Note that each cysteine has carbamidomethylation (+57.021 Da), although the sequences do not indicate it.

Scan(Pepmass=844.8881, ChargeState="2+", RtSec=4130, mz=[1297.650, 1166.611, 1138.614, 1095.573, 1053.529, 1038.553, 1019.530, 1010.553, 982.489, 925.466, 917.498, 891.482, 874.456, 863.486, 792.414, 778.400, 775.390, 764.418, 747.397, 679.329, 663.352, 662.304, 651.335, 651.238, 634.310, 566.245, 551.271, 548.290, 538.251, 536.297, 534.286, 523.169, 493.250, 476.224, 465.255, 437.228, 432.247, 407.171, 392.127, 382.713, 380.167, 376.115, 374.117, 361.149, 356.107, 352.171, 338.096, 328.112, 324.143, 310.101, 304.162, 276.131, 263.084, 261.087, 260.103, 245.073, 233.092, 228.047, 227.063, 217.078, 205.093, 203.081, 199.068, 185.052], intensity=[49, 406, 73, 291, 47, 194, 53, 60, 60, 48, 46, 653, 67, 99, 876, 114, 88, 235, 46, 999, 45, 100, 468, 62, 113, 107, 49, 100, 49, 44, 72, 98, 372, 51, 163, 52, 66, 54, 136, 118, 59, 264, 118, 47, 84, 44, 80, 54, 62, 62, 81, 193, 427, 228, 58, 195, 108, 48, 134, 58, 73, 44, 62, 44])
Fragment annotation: 263.08 y2 +DE | 392.13 y3 +E | 523.17 y4 +M | 493.25 b5 | 679.33 b6 +W | 792.41 b7 +I | 891.48 b8 +V | 1038.55 b9 +F | 1095.57 b10 +G | 548.29 b10 2+ | 1166.61 b11 +A | 1297.65 b12 +M | 245.07 y2-H2O | 374.12 y3-H2O | 476.22 b5-NH3 | 662.30 b6-NH3 | 775.39 b7-NH3 | 874.46 b8-NH3 | 465.26 a5 | 651.34 a6 | 764.42 a7 | 863.49 a8 | 1010.55 a9 | 1138.61 a11 | 276.13 internal-FGA | 324.14 internal-HW | 376.12 internal-MED | 380.17 internal-GANH | 407.17 internal-FGAM | 437.23 internal-HWI | 536.30 internal-HWIV | 551.27 internal-NHWI
Match: LGANHWIVFGAMEDE
Estimated probability: 99%
Formula: C76H109N19O23S; Monoisotopic mass: 1687.7664 Da; Mass error: -2.8 ppm; Explained intensity: 75%; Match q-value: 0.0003; From protein: Phage particle protein (gp38, A9J7C7); Residues: 237-251; Species: Pseudomonas phage; Residues whose order the peaks leave open: L1-H5, D14-E15

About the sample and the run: Biological source: Pseudomonas phage LUZ19. Enzyme used for proteolysis: trypsin. Analysis was carried out on impact II.